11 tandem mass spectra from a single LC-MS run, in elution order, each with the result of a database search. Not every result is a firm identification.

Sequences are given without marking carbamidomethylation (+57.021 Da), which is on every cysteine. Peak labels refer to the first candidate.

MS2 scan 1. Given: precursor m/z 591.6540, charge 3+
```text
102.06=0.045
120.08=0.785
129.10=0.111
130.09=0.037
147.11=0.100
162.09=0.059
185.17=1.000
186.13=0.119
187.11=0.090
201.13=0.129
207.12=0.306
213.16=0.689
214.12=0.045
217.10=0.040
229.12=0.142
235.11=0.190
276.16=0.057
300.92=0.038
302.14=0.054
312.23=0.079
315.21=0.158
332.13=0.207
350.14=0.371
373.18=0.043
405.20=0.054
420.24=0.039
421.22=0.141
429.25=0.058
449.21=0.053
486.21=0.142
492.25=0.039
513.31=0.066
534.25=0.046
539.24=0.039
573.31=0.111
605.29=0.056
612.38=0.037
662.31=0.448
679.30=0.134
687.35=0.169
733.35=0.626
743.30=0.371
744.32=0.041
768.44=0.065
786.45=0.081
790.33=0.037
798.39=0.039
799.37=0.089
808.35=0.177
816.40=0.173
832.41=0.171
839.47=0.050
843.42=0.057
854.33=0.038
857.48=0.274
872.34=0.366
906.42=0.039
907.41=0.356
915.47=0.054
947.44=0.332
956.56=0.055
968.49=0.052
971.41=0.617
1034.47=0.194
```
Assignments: y1 +K 147.11 | y3 +PA 315.21 | y4 +N 429.25 | y6 +GS 573.31 | y7 +N 687.35 | y8 +E 816.40 | y9 +V 915.47 | b5 513.31 | b6 +V 612.38 | b8 +SS 786.45 | b9 +A 857.48 | b10 +V 956.56 | y1-H2O 129.10 | y1-NH3 130.09 | y2-NH3 201.13 | y8-H2O 798.39 | y8-NH3 799.37 | y10-H2O 968.49 | b8-H2O 768.44 | b9-H2O 839.47 | b9-H2O^2+ 420.24 | immonium E 102.06
Peptide: KPSTVVSSAVENGSNPAK selected as M+1 (firm)
Calculated mass: 1770.9112 Da
Bond coverage: 10 of 17
Protein: PBP1A family penicillin-binding protein (RAK27_17680, A0AAW9JUG9)
Precursor neutral mass: 1771.940 Da (M+1 peak)

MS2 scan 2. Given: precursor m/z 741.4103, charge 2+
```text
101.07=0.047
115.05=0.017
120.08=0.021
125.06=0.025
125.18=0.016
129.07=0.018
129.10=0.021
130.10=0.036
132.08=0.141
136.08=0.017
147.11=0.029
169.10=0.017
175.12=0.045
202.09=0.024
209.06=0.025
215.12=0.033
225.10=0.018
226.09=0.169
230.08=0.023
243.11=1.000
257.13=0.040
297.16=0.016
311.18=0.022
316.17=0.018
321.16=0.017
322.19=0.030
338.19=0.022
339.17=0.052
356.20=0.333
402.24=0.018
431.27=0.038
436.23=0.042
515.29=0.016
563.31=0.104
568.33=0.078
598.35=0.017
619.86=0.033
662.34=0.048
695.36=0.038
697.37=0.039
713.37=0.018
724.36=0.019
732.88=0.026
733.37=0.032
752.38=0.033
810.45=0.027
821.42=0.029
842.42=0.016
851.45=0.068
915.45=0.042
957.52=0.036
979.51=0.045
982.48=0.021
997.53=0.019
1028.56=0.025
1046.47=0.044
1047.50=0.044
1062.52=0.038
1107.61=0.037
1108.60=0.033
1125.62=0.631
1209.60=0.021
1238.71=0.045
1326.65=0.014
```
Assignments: y1 +K 147.11 | y4 +GVQ 431.27 | y5 +H 568.33 | y6 +E 697.37 | y7 +I 810.45 | y8 +F 957.52 | y9 +A 1028.56 | y10 +P 1125.62 | y10^2+ 563.31 | y11 +I 1238.71 | y11^2+ 619.86 | b2 +NQ 243.11 | b3 +I 356.20 | y1-H2O 129.10 | y10-H2O 1107.61 | y10-NH3 1108.60 | b2-H2O 225.10 | b2-NH3 226.09 | b3-H2O 338.19 | b3-NH3 339.17 | a2 215.12 | int PA 169.10 | int PAF 316.17 | int PAFIEH 695.36 | immonium Q 101.07 | immonium F 120.08
Peptide: NQIPAFIEHGVQK selected as M+1 (firm)
Calculated mass: 1479.7834 Da
Bond coverage: 9 of 12
Protein: ABC transporter ATP-binding protein (RAK27_10390, A0AAW9K749)
Precursor neutral mass: 1480.806 Da (M+1 peak)

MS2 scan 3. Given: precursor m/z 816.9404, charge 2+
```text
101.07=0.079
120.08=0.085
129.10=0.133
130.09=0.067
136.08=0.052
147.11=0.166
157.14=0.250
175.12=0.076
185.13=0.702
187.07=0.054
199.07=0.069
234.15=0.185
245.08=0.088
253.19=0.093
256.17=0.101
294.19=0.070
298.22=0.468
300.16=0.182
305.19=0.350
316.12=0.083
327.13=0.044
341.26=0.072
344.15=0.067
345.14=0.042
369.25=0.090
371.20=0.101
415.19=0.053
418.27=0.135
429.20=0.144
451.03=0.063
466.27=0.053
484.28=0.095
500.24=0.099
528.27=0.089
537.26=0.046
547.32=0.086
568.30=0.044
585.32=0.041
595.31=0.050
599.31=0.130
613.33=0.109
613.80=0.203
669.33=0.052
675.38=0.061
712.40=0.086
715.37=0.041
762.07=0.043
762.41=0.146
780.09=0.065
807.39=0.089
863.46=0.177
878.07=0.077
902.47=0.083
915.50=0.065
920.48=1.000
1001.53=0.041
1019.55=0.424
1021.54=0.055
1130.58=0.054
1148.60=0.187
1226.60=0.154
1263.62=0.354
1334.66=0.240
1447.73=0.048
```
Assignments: y1 +K 147.11 | y2 +S 234.15 | y3 +A 305.19 | y4 +I 418.27 | y5 +E 547.32 | y7 +SQ 762.41 | y8 +T 863.46 | y9 +G 920.48 | y10 +V 1019.55 | y11 +E 1148.60 | y12 +D 1263.62 | y13 +A 1334.66 | b2 +LA 185.13 | b3 +L 298.22 | b4 +A 369.25 | b5 +D 484.28 | b6 +E 613.33 | b7 +V 712.40 | y1-H2O 129.10 | y1-NH3 130.09 | y9-H2O 902.47 | y11-H2O 1130.58 | y14-H2O^2+ 715.37 | b5-H2O 466.27 | b6-H2O 595.31 | a2 157.14 | a4 341.26 | int AD 187.07 | int DE 245.08 | int ALA 256.17 | int LAD 300.16 | int ADE 316.12 | int SQE-H2O 327.13 | int DEV 344.15 | int SQE 345.14 | int QEI 371.20 | int LADE 429.20 | immonium Q 101.07
Peptide: LALADEVGTSQEIASK selected as M+1 (firm)
Calculated mass: 1630.8414 Da
Bond coverage: 13 of 15
Protein: Ethanolamine ammonia-lyase reactivating factor EutA (eutA, A0AAW9JQH7)
Precursor neutral mass: 1631.866 Da (M+1 peak)

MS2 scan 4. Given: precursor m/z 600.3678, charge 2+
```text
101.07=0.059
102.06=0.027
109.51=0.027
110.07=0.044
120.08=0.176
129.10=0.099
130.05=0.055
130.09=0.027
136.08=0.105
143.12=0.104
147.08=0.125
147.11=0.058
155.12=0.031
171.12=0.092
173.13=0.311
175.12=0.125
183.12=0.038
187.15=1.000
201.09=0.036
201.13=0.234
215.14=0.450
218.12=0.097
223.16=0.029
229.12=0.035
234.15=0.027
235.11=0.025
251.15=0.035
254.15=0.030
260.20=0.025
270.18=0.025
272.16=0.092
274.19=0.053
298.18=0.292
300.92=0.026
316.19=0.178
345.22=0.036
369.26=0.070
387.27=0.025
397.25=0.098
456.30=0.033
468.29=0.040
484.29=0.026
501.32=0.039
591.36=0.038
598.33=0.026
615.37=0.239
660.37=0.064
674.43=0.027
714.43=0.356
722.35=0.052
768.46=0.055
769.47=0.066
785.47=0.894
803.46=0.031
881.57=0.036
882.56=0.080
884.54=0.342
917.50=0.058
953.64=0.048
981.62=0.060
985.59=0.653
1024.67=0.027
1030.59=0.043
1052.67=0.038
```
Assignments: y1 +R 175.12 | y2 +V 274.19 | y3 +L 387.27 | y4 +N 501.32 | y5 +N 615.37 | y6 +V 714.43 | y7 +A 785.47 | y8 +V 884.54 | y9 +T 985.59 | b2 +TL 215.14 | b3 +T 316.19 | y4-NH3 484.29 | y5-NH3 598.33 | b3-H2O 298.18 | b4-H2O 397.25 | b5-H2O 468.29 | a2 187.15 | precursor-H2O^2+ 591.36 | int VA-CO 143.12 | int VA 171.12 | int TV-CO 173.13 | int TV-H2O 183.12 | int TV 201.13 | int TVA-H2O 254.15 | int VAV 270.18 | int TVA 272.16
Peptide: TLTVAVNNLVR (firm)
Calculated mass: 1198.7034 Da
Precursor error: +14.7 ppm
Bond coverage: 9 of 10
Protein: MarR family transcriptional regulator (RAK27_06155, A0AAW9JNN8)
Precursor neutral mass: 1198.721 Da

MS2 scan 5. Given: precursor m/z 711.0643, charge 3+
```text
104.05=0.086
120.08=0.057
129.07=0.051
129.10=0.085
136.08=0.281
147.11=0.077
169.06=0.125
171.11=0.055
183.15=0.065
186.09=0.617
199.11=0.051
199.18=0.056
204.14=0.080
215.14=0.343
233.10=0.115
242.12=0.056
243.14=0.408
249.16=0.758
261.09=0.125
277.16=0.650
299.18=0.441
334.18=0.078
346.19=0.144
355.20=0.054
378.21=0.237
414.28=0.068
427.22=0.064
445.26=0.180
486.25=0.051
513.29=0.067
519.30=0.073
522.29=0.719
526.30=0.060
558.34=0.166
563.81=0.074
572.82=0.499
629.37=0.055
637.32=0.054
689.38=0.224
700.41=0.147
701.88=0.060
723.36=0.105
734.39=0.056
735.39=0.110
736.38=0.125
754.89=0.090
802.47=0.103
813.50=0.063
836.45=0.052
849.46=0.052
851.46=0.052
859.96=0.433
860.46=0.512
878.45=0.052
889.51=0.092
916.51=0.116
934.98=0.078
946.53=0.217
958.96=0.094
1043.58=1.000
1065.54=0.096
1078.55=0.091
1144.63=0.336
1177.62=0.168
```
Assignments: y1 +K 147.11 | y2 +G 204.14 | y11 1065.54 | y15^2+ 754.89 | y17^2+ +PL 859.96 | y18^2+ +I 916.51 | b2 +GQ 186.09 | b3 +I 299.18 | y1-H2O 129.10 | b2-NH3 169.06 | immonium F 120.08 | y17^2+ isotope 860.46
Peptide: GQIIPLSEVKDEAFASGALGK selected as M+1 (good)
Calculated mass: 2129.1368 Da
Bond coverage: 7 of 20
Protein: PTS system sucrose-specific EIIBCA component (RAK27_10080, A0AAW9JWL4)
Precursor neutral mass: 2130.171 Da (M+1 peak)

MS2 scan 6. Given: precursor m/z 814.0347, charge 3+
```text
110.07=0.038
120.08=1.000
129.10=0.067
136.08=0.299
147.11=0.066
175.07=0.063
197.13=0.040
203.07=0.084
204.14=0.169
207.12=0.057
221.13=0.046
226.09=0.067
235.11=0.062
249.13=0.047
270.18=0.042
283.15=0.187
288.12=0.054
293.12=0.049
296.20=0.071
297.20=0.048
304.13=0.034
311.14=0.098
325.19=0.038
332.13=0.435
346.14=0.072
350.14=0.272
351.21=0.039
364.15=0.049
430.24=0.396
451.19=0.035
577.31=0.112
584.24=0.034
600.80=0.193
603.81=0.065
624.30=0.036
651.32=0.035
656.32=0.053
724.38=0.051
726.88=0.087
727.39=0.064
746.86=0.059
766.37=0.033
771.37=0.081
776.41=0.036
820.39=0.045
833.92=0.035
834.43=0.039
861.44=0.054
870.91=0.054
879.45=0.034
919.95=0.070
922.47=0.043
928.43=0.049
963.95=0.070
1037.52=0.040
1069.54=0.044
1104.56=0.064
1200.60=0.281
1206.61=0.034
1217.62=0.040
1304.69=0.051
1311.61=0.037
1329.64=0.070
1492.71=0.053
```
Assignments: y1 +K 147.11 | y2 +G 204.14 | y4 +PE 430.24 | y5 +F 577.31 | y6 +F 724.38 | y7 +H 861.44 | y10 +PNQ 1200.60 | y10^2+ 600.80 | y11 +E 1329.64 | y12 +Y 1492.71 | y12^2+ 746.86 | y13^2+ +F 820.39 | y14^2+ +T 870.91 | y15^2+ +D 928.43 | y16^2+ +A 963.95 | b2 +DS 203.07 | b3 +F 350.14 | b5 +YA 584.24 | y1-H2O 129.10 | y11-H2O^2+ 656.32 | b3-H2O 332.13 | a2 175.07 | int SF-CO 207.12 | int TF-CO 221.13 | int SF 235.11 | int TF 249.13 | int FY-CO 283.15 | int ADT 288.12 | int YE 293.12 | int FY 311.14 | int DTF-H2O 346.14 | int DTF 364.15 | int YADT 451.19 | int PNQHF 624.30 | int PNQHFF 771.37 | immonium H 110.07 | immonium F 120.08 | immonium Y 136.08
Peptide: DSFYADTFYEPNQHFFPEGK selected as M+1 (firm)
Calculated mass: 2438.0491 Da
Bond coverage: 15 of 19
Protein: Cof-type HAD-IIB family hydrolase (RAK27_17355, A0AAW9K3S6)
Precursor neutral mass: 2439.082 Da (M+1 peak)

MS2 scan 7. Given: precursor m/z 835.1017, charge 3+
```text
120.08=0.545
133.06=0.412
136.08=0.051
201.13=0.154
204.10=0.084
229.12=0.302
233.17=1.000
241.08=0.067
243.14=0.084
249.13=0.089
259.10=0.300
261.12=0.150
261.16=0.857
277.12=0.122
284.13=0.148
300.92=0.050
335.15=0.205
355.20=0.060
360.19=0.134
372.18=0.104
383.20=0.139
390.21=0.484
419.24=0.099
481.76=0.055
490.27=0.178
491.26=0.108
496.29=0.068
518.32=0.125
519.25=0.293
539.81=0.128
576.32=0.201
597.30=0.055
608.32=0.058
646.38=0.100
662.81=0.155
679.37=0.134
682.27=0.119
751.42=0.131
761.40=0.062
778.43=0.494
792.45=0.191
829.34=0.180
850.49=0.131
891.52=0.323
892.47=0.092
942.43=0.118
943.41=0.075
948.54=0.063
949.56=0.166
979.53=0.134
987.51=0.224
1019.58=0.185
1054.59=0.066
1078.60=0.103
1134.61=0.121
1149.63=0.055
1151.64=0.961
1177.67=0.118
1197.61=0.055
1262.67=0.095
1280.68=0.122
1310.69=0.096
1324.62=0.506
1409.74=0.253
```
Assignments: y2 +CR 335.15 | y5 +TMD 682.27 | y6 +F 829.34 | y7 +L 942.43 | y11 1324.62 | y11^2+ 662.81 | b2 +VE 229.12 | b9 979.53 | b9^2+ 490.27 | b10 +V 1078.60 | b10^2+ 539.81 | b11 +V 1177.67 | b9-NH3^2+ 481.76 | a2 201.13 | int PGE 284.13 | int EPK 355.20 | int VPGE 383.20 | int PGEVL 496.29 | immonium F 120.08
Peptide: VEPKPNTVNVVPGEVLFTMDCR selected as M+2 (good)
Calculated mass: 2500.2454 Da
Bond coverage: 8 of 21
Precursor neutral mass: 2502.283 Da (M+2 peak)

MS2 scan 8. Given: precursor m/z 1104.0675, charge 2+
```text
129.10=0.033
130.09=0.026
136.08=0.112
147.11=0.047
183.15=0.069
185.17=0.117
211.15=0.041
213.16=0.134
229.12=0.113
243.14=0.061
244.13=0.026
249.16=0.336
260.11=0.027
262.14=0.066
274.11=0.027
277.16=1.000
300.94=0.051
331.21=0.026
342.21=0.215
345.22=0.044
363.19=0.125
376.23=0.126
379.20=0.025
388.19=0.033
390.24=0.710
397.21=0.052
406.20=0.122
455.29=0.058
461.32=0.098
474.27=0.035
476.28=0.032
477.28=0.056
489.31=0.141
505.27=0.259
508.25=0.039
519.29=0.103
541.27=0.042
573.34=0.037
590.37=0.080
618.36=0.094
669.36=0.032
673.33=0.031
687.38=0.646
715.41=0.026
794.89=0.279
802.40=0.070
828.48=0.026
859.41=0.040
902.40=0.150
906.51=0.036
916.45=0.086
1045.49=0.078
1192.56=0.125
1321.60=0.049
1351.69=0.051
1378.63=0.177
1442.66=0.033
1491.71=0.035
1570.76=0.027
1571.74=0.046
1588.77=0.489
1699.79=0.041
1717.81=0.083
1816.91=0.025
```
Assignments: y1 +K 147.11 | y2 +D 262.14 | y3 +T 363.19 | y4 +L 476.28 | y6 +PN 687.38 | y7 +D 802.40 | y8 +N 916.45 | y9 +E 1045.49 | y10 +F 1192.56 | y11 +E 1321.60 | y12 +G 1378.63 | y13 +L 1491.71 | y14 +P 1588.77 | y14^2+ 794.89 | y15 +E 1717.81 | y15^2+ 859.41 | b2 +IY 277.16 | b3 +L 390.24 | b4 +V 489.31 | b5 +E 618.36 | b6 +P 715.41 | y1-H2O 129.10 | y1-NH3 130.09 | y2-H2O 244.13 | y6-H2O 669.36 | y14-H2O 1570.76 | y14-NH3 1571.74 | y15-H2O 1699.79 | a2 249.16 | a4 461.32 | a5 590.37 | int PL-CO 183.15 | int LV-CO 185.17 | int PL 211.15 | int LV 213.16 | int VE 229.12 | int LVE 342.21 | int YLV 376.23 | int EPLG 397.21 | int YLVE 505.27 | int PNLTD 541.27 | int PLGEFE 673.33 | immonium Y 136.08
Peptide: IYLVEPLGEFENDPNLTDK selected as M+1 (firm)
Calculated mass: 2205.0841 Da
Bond coverage: 16 of 18
Protein: NAD(+)--rifampin ADP-ribosyltransferase (arr, A0AAW9K1A3)
Precursor neutral mass: 2206.120 Da (M+1 peak)

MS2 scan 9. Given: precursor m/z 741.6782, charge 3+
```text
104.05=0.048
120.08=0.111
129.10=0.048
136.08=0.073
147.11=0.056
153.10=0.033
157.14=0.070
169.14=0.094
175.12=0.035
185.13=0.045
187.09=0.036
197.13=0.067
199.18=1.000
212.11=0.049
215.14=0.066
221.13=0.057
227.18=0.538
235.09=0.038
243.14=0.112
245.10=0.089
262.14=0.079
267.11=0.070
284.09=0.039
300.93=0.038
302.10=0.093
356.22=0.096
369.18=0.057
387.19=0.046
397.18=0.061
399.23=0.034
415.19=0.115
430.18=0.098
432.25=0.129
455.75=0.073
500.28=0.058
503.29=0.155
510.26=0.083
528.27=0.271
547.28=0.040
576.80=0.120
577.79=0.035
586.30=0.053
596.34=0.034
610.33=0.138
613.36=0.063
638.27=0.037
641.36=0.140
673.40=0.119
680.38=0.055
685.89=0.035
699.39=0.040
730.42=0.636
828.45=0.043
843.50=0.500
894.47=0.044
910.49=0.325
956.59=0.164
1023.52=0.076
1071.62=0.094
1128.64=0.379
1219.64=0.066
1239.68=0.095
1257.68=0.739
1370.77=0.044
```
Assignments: y1 +R 175.12 | y4 +YFT 586.30 | y5 +L 699.39 | y7 +PN 910.49 | y7^2+ 455.75 | y9^2+ +PM(ox) 577.79 | b2 +EH 267.11 | b3 +Y 430.18 | immonium M 104.05 | immonium F 120.08 | immonium Y 136.08
Peptide: EHYPFFMDPM(ox)PNLYFTR selected as M+2 (tentative)
Precursor neutral mass: 2222.013 Da (M+2 peak)

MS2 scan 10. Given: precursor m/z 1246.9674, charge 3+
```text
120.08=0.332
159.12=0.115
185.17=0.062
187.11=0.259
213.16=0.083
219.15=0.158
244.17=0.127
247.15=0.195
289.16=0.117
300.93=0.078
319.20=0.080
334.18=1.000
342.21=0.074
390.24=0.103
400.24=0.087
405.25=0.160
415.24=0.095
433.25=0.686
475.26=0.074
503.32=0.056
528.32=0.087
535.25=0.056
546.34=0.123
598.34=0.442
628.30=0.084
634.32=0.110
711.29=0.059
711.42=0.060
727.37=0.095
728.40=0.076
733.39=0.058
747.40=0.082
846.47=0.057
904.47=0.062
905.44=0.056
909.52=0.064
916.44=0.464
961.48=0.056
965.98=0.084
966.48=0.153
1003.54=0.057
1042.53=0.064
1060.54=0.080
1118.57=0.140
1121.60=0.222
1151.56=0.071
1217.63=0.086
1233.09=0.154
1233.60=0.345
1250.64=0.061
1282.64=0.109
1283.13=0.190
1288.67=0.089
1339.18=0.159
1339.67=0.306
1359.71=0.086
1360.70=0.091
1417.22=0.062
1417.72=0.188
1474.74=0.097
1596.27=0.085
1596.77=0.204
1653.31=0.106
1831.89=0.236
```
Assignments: y3 +ATK 319.20 | y4 +A 390.24 | y5 +L 503.32 | y9 909.52 | y11 +PD 1121.60 | y12 +E 1250.64 | y14 +SH 1474.74 | y17 +PEM 1831.89 | y17^2+ 916.44 | y18^2+ +V 965.98 | y21^2+ +EEI 1151.56 | y22^2+ +Y 1233.09 | y23^2+ +V 1282.64 | y24^2+ +L 1339.18 | y26^2+ +GV 1417.22 | y29^2+ +DQD 1596.27 | b2 +SV 187.11 | b3 +F 334.18 | b4 +V 433.25 | b5 +I 546.34 | b8 +DQD 904.47 | b9 +G 961.48 | b10 +V 1060.54 | y12-NH3 1233.60 | b4-H2O 415.24 | b5-H2O 528.32 | b10-H2O 1042.53 | a2 159.12 | a4 405.25 | int VI-CO 185.17 | int VI 213.16 | int VF-CO 219.15 | int VF 247.15 | int EIV 342.21 | int FVID 475.26 | int YEEI 535.25 | int PEMSHE 711.29 | immonium F 120.08 | y23^2+ isotope 1283.13 | y24^2+ isotope 1339.67 | y26^2+ isotope 1417.72 | y29^2+ isotope 1596.77
Peptide: SVFVIDQDGVLVYEEIVPEMSHEPDYTAALAATK selected as M+2 (firm)
Calculated mass: 3735.8230 Da
Bond coverage: 19 of 33
Protein: Thiol peroxidase (tpx, A0AAW9K8T2)
Precursor neutral mass: 3737.880 Da (M+2 peak)

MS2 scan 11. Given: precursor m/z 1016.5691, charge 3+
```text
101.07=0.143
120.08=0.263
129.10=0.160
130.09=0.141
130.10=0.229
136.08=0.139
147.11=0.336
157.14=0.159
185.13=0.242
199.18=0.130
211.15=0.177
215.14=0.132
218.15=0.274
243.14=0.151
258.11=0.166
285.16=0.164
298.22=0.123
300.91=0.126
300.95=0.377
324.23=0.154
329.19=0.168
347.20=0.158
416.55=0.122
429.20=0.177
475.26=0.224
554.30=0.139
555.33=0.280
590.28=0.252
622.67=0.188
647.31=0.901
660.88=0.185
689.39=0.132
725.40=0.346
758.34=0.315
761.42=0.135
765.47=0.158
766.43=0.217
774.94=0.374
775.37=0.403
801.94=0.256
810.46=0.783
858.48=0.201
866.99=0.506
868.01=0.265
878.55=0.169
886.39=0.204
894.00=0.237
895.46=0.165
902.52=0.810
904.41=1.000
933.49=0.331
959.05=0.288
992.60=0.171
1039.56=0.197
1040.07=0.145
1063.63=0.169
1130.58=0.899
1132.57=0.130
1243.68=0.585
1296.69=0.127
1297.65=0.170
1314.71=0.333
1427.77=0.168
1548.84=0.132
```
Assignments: y1 +K 147.11 | y2 +A 218.15 | y3 +E 347.20 | y4 +Q 475.26 | y5 +D 590.28 | y6 +G 647.31 | y7 +Q 775.37 | y8 +E 904.41 | y10 +LI 1130.58 | y11 +L 1243.68 | y12 +A 1314.71 | y13 +L 1427.77 | b2 +EI 243.14 | b5 +GRV 555.33 | b7 +PL 765.47 | b8 +L 878.55 | b9 +N 992.60 | b10 +A 1063.63 | b12^2+ +QE 660.88 | b13^2+ +E 725.40 | b14 +V 1548.84 | b14^2+ 774.94 | b15^2+ +A 810.46 | b16^2+ +L 866.99 | b17^2+ +A 902.52 | b18^2+ +L 959.05 | y1-H2O 129.10 | y1-NH3 130.09 | y3-H2O 329.19 | y7-NH3 758.34 | y8-H2O 886.39 | y12-H2O 1296.69 | b15-NH3^2+ 801.94 | b16-NH3^2+ 858.48 | b17-NH3^2+ 894.00 | a2 215.14 | int AL-CO 157.14 | int AL 185.13 | int PL 211.15 | int QE 258.11 | int LAL 298.22 | int PLL 324.23 | int EEVA 429.20 | immonium Q 101.07
Peptide: EIGRVPLLNAQEEVALALLIEQGDQEAK selected as M+1 (firm)
Calculated mass: 3045.6346 Da
Bond coverage: 21 of 27
Protein: RNA polymerase sigma factor SigA (rpoD, A0AAW9JNF9)
Precursor neutral mass: 3046.685 Da (M+1 peak)

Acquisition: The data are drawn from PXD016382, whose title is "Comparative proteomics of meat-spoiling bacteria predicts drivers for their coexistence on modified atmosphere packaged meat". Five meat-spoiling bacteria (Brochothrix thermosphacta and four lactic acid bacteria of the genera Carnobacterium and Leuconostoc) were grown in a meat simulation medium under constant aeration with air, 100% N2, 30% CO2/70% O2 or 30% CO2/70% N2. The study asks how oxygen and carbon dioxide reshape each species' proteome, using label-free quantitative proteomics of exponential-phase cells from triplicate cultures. Sample details: material: bacterial cells; medium: meat simulation medium; time: exponential growth phase. The protease used was trypsin. Precursors were fragmented using HCD; instrument: Q Exactive HF-X.